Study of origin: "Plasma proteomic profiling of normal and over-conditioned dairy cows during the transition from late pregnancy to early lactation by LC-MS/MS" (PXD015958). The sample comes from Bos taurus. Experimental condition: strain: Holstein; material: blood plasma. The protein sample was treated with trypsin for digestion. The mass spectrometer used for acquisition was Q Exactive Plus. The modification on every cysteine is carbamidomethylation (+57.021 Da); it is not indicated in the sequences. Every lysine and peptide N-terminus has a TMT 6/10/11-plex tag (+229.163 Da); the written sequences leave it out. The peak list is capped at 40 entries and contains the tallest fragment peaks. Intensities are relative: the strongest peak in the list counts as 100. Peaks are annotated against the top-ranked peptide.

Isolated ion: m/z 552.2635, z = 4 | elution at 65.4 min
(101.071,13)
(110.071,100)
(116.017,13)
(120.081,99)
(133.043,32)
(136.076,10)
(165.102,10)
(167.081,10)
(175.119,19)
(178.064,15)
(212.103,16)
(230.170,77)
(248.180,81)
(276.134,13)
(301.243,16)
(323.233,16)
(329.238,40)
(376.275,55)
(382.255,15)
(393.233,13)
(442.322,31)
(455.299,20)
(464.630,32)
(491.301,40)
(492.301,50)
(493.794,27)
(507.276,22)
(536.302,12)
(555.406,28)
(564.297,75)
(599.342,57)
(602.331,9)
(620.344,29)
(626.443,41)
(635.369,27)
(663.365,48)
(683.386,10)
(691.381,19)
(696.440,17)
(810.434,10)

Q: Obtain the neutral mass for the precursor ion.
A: 2205.025 Da [(m/z − 1.00728) × 4].

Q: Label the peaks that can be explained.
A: 376.275 (y1+ +K), 491.301 (y2+ +D), 620.344 (y3+ +E), 691.381 (y4+ +A), 393.233 (b1+ +Y), 507.276 (b2+ +N), 564.297 (b3+ +G), 663.365 (b4+ +V), 810.434 (b5+ +F), 602.331 (y3-H2O+), 536.302 (a3+), 635.369 (a4+), 101.071 (Q immonium), 120.081 (F immonium), 133.043 (C(cam) immonium), 136.076 (Y immonium), 230.170 (whole tag)

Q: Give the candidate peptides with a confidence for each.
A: YNGVFQECCQAEDK [0.99]

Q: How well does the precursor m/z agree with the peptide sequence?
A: The error is +0.6 ppm relative to the theoretical m/z of 552.2632.

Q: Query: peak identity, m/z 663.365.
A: It is b4+ at m/z 663.365: the first 4 residues (YNGV), charge 1+.

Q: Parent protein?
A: Albumin (ALB, P02769), residues 184 to 197.